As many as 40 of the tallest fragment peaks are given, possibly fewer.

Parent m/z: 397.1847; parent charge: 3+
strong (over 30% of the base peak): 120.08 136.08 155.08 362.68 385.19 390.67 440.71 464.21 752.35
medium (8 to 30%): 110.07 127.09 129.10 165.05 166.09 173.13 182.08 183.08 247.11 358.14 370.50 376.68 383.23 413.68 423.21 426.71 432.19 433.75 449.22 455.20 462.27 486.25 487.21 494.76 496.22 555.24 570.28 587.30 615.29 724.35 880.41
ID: HWNEGKQAGY [90%]
Chemical formula: C53H72N16O16; Mass error: +0.9 ppm; Explained intensity: 34%; Bonds covered: 3 of 9; Protein: Zinc finger homeobox protein 4 (ZFHX4, Q86UP3); Residues: 2653-2662; Organism: Homo sapiens; Order not shown by the fragments: H1-K6, A8-G9
Ions assigned: y1+ +Y (182.08) | b6+ (752.35) | b6++ (376.68) | b7+ +Q (880.41) | b7++ (440.71) | b7-NH3++ (432.19) | b9-NH3++ (496.22) | a6+ (724.35) | imm(H) (110.07) | imm(Y) (136.08)

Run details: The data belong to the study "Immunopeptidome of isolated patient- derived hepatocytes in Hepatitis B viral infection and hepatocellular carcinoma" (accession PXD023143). Sample organism: Homo sapiens. Experimental condition: extract: HLA-I bound peptides (immunoprecipitation). The peptides were analyzed without enzymatic digestion. How were the spectra acquired? On Orbitrap Fusion Lumos, using HCD.